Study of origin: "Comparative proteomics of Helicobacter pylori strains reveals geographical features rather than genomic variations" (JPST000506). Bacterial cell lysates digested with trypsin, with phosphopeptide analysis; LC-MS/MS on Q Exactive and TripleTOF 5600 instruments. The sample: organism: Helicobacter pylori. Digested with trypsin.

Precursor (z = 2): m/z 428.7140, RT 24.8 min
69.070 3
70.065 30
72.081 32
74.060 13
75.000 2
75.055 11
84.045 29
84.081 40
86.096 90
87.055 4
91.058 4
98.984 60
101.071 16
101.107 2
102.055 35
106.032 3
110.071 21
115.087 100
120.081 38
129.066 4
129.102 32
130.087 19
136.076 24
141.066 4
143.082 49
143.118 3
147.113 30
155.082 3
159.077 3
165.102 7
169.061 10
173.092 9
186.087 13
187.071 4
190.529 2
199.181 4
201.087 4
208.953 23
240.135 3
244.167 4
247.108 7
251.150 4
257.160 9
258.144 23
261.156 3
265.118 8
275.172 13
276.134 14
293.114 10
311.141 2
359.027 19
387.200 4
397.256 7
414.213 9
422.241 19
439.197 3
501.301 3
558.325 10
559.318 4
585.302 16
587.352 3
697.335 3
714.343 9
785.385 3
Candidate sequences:
1) AAEYFQK [very strong]
Calculated mass: 855.4127 Da | Bonds covered: 6 of 6 | Measured neutral mass: 855.413 Da | Order taken from the database: none
Interpreted peaks:
y1: 147.113
y2: 275.172
y3: 422.241
y4: 585.302
y5: 714.343
y6: 785.385
b2: 143.082
y1-H2O: 129.102
y1-NH3: 130.087
y2-H2O: 257.160
y2-NH3: 258.144
a2: 115.087
int. YFQ: 439.197
imm E-H2O: 84.045
imm K-NH3: 84.081
imm Q: 101.071
imm K: 101.107
imm E: 102.055
imm F: 120.081
imm Y: 136.076